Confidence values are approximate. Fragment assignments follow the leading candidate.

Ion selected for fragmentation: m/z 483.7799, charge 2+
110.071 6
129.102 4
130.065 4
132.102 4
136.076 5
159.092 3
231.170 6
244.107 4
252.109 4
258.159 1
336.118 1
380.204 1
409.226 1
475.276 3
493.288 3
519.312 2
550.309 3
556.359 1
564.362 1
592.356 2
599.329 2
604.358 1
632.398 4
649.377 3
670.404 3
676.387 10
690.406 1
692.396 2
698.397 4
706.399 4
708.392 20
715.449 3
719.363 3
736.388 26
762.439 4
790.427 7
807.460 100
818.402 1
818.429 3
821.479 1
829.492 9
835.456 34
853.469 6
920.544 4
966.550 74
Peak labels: 132.102 = y1 +L, 231.170 = y2 +V, 715.449 = y6, 829.492 = y7 +N, 252.109 = b2 +HN, 380.204 = b3 +K, 493.288 = b4 +L, 550.309 = b5 +G, 736.388 = b6 +W, 835.456 = b7 +V, 475.276 = b4-18, 719.363 = b6-17, 818.429 = b7-17, 409.226 = b7-18(2+), 708.392 = a6, 807.460 = a7, 966.550 = precursor, 110.071 = imm. H, 159.092 = imm. W
Putative IDs: {"HNKLGWVL": 0.99}
Precursor mass error: +0.6 ppm
Explained intensity: 79%
Bonds covered: 7 of 7
Measured neutral mass: 965.545 Da
Stretches of unproven order: none

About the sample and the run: Source organism: Homo sapiens. The sample: strain: C8166; material: T cell line cells; treatment: uninfected; extract: HLA class I-bound peptides (W6/32 immunoprecipitation). The samples were not digested with a protease. The data come from Orbitrap Fusion Lumos.